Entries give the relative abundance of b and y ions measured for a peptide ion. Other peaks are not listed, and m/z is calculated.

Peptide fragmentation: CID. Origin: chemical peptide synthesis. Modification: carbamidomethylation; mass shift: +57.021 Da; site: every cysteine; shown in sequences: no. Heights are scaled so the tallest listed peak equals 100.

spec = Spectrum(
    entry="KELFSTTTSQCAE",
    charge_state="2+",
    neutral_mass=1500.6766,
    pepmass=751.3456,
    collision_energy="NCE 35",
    productMz=np.array([219.098, 258.145, 371.229, 379.128, 498.256, 507.187, 518.297, 562.285, 594.219, 605.329, 642.300, 677.819, 695.266, 706.377, 796.314, 807.425, 897.362, 908.472, 984.394, 995.504, 1123.563, 1131.462, 1244.546, 1283.594, 1354.631, 1373.589]),
    intensity=np.array([4, 3, 8, 15, 1, 8, 27, 2, 20, 18, 52, 100, 23, 20, 20, 25, 15, 30, 32, 17, 29, 14, 5, 22, 3, 1]),
    annotation=["y2", "b2", "b3", "y3", "b9++", "y4", "b4", "b10++", "y5", "b5", "b11++", "b12++", "y6", "b6", "y7", "b7", "y8", "b8", "y9", "b9", "b10", "y10", "y11", "b11", "b12", "y12"]
)

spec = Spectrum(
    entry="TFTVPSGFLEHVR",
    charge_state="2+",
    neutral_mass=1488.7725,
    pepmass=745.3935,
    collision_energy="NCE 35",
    productMz=np.array([249.123, 274.187, 350.171, 400.724, 411.246, 429.235, 449.239, 472.751, 521.277, 540.289, 546.292, 570.812, 608.803, 621.336, 633.324, 653.373, 658.338, 690.346, 694.870, 800.441, 837.414, 857.463, 944.495, 950.498, 1041.548, 1079.541, 1140.616, 1216.600, 1241.664, 1315.668, 1388.732]),
    intensity=np.array([3, 1, 5, 1, 2, 1, 2, 1, 21, 2, 1, 7, 1, 6, 1, 3, 1, 1, 1, 2, 1, 3, 4, 1, 100, 1, 3, 1, 4, 1, 1]),
    annotation=["b2", "y2", "b3", "y6++", "y3", "y7++", "b4", "y8++", "y9++", "y4", "b5", "y10++", "b11++", "y11++", "b6", "y5", "b12++", "b7", "y12++", "y6", "b8", "y7", "y8", "b9", "y9", "b10", "y10", "b11", "y11", "b12", "y12"]
)

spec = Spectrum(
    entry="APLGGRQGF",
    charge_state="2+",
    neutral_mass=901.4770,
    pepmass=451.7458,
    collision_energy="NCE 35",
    productMz=np.array([166.086, 169.097, 223.108, 254.137, 282.181, 311.159, 339.203, 340.696, 351.166, 367.701, 369.206, 396.224, 416.227, 507.267, 552.325, 564.289, 621.310, 680.384, 734.394, 737.405, 831.447]),
    intensity=np.array([3, 13, 2, 1, 11, 2, 5, 2, 1, 27, 5, 1, 100, 1, 2, 11, 58, 2, 36, 2, 1]),
    annotation=["y1", "b2", "y2", "y4++", "b3", "y6++", "b4", "b7++", "y3", "y7++", "b8++", "b5", "y8++", "y4", "b6", "y5", "y6", "b7", "y7", "b8", "y8"]
)

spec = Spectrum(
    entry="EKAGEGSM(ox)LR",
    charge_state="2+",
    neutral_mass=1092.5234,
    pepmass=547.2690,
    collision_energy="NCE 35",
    productMz=np.array([175.119, 258.127, 258.145, 288.203, 290.150, 329.182, 330.153, 383.182, 386.203, 403.671, 435.238, 460.213, 482.748, 515.246, 522.270, 572.267, 579.292, 659.299, 708.334, 765.356, 806.335, 836.393, 919.419, 964.488]),
    intensity=np.array([4, 14, 14, 4, 1, 10, 3, 1, 6, 1, 8, 6, 32, 100, 16, 4, 44, 5, 15, 29, 1, 70, 6, 1]),
    annotation=["y1", "b5++", "b2", "y2", "y5++", "b3", "b7++", "y7++", "b4", "b8++", "y3", "b9++", "y9++", "b5", "y4", "b6", "y5", "b7", "y6", "y7", "b8", "y8", "b9", "y9"]
)

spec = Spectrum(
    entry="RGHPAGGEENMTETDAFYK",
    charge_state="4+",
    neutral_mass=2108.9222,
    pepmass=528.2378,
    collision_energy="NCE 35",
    productMz=np.array([176.098, 214.130, 224.624, 229.126, 254.793, 260.143, 264.644, 288.654, 297.807, 310.176, 317.164, 322.158, 335.821, 351.189, 372.682, 379.502, 381.686, 413.184, 437.203, 446.207, 448.242, 456.198, 457.245, 487.727, 489.881, 503.228, 528.223, 528.282, 551.902, 553.247, 568.749, 600.925, 610.269, 619.273, 632.940, 643.309, 655.279, 674.790, 683.794, 734.318, 739.311, 744.356, 762.364, 767.822, 791.831, 796.333, 827.350, 831.851, 873.399, 880.378, 891.407, 900.884, 974.447, 977.418, 982.416, 1105.487, 1136.490]),
    intensity=np.array([1, 1, 1, 1, 1, 9, 1, 2, 1, 16, 1, 1, 6, 19, 7, 20, 11, 82, 7, 10, 1, 7, 7, 18, 16, 100, 1, 1, 7, 7, 33, 6, 8, 15, 1, 15, 10, 3, 13, 1, 1, 29, 1, 1, 2, 1, 6, 1, 25, 1, 1, 7, 17, 1, 1, 1, 1]),
    annotation=["b3++", "b2", "b4++", "y3++", "b8+++", "b5++", "y4++", "b6++", "b9+++", "y2", "b7++", "y5++", "b10+++", "b3", "y6++", "b11+++", "b8++", "b12+++", "y7++", "b9++", "b4", "b13+++", "y3", "y8++", "b14+++", "b10++", "b15+++", "y4", "b16+++", "y9++", "b11++", "b17+++", "y10++", "b12++", "y17+++", "y5", "b18+++", "y11++", "b13++", "b14++", "y12++", "y6", "b8", "y13++", "b15++", "y14++", "b16++", "y15++", "y7", "y16++", "b9", "b17++", "y8", "y18++", "b18++", "y9", "b11"]
)

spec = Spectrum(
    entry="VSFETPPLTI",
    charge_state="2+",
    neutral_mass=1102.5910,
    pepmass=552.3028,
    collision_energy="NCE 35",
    productMz=np.array([187.108, 233.150, 334.176, 346.234, 443.286, 463.219, 540.339, 564.266, 641.387, 661.319, 758.372, 770.429, 871.456, 917.498, 972.504]),
    intensity=np.array([2, 10, 1, 1, 2, 14, 100, 36, 17, 2, 1, 1, 23, 1, 13]),
    annotation=["b2", "y2", "b3", "y3", "y4", "b4", "y5", "b5", "y6", "b6", "b7", "y7", "b8", "y8", "b9"]
)

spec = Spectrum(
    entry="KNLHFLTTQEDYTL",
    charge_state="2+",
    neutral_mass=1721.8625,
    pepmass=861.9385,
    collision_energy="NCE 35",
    productMz=np.array([243.145, 356.229, 396.213, 478.272, 493.288, 511.240, 542.301, 606.822, 640.282, 640.357, 664.336, 684.328, 740.870, 745.867, 753.441, 768.341, 796.391, 854.488, 869.389, 955.536, 970.436, 1083.520, 1083.595, 1212.637, 1230.589, 1327.664, 1367.648, 1480.732, 1490.727, 1591.775, 1594.775]),
    intensity=np.array([1, 3, 3, 1, 20, 2, 2, 5, 27, 27, 39, 1, 3, 100, 45, 7, 95, 10, 2, 18, 12, 28, 28, 19, 10, 24, 7, 3, 10, 1, 2]),
    annotation=["b2", "b3", "y3", "b8++", "b4", "y4", "b9++", "b10++", "y5", "b5", "b11++", "y11++", "y12++", "b12++", "b6", "y6", "b13++", "b7", "y7", "b8", "y8", "y9", "b9", "b10", "y10", "b11", "y11", "y12", "b12", "b13", "y13"]
)

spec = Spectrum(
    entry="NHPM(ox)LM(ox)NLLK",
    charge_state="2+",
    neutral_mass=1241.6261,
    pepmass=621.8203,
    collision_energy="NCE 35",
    productMz=np.array([252.109, 260.197, 305.144, 349.162, 373.281, 374.225, 435.683, 487.324, 492.225, 496.197, 496.269, 548.768, 564.799, 609.281, 634.359, 747.443, 756.317, 870.360, 894.479, 983.444, 991.531, 1096.528]),
    intensity=np.array([48, 4, 1, 1, 1, 1, 3, 3, 9, 16, 16, 4, 13, 2, 1, 1, 2, 5, 2, 12, 100, 11]),
    annotation=["b2", "y2", "b5++", "b3", "y3", "y6++", "b7++", "y4", "b8++", "b4", "y8++", "b9++", "y9++", "b5", "y5", "y6", "b6", "b7", "y7", "b8", "y8", "b9"]
)

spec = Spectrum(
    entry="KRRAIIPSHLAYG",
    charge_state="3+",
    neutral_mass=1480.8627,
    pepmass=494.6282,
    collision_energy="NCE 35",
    productMz=np.array([221.156, 239.103, 256.674, 285.203, 310.140, 313.216, 324.161, 369.758, 372.687, 418.285, 423.224, 441.304, 461.801, 485.771, 521.290, 530.330, 560.283, 586.872, 622.391, 625.426, 647.315, 677.391, 703.923, 738.510, 744.367, 835.562, 857.452, 922.594, 970.536, 1059.653]),
    intensity=np.array([1, 13, 1, 1, 2, 1, 1, 1, 1, 1, 1, 1, 1, 3, 1, 22, 1, 17, 100, 1, 1, 1, 2, 1, 1, 1, 1, 1, 1, 1]),
    annotation=["b3++", "y2", "b4++", "b2", "y3", "b5++", "y6++", "b6++", "y7++", "b7++", "y4", "b3", "b8++", "y9++", "y10++", "b9++", "y5", "b10++", "b11++", "b5", "y6", "y12++", "b12++", "b6", "y7", "b7", "y8", "b8", "y9", "b9"]
)

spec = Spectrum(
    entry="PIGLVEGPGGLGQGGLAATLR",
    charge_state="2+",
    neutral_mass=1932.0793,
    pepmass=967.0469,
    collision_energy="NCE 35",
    productMz=np.array([288.203, 381.250, 389.251, 460.288, 480.318, 531.325, 609.361, 634.359, 644.409, 662.870, 666.382, 701.430, 727.392, 758.452, 763.435, 776.926, 820.456, 833.468, 861.979, 877.478, 886.510, 918.521, 943.532, 990.562, 1047.583, 1056.616, 1113.637, 1170.659, 1175.642, 1232.663, 1267.712, 1289.685, 1324.733, 1402.769, 1453.776, 1473.806, 1544.843, 1552.844, 1645.891, 1665.928, 1722.950, 1758.975]),
    intensity=np.array([1, 12, 7, 9, 12, 10, 21, 6, 4, 6, 13, 6, 4, 25, 2, 5, 5, 3, 9, 6, 10, 3, 58, 15, 4, 11, 21, 6, 9, 3, 68, 2, 100, 7, 60, 6, 6, 19, 2, 1, 4, 4]),
    annotation=["y2", "b4", "y3", "y4", "b5", "y5", "b6", "y14++", "y6", "y15++", "b7", "y7", "y16++", "y8", "b8", "y17++", "b9", "y18++", "y19++", "b10", "y9", "y20++", "y10", "b11", "b12", "y11", "y12", "y13", "b13", "b14", "y14", "b15", "y15", "b16", "y16", "b17", "b18", "y17", "b19", "y18", "y19", "b20"]
)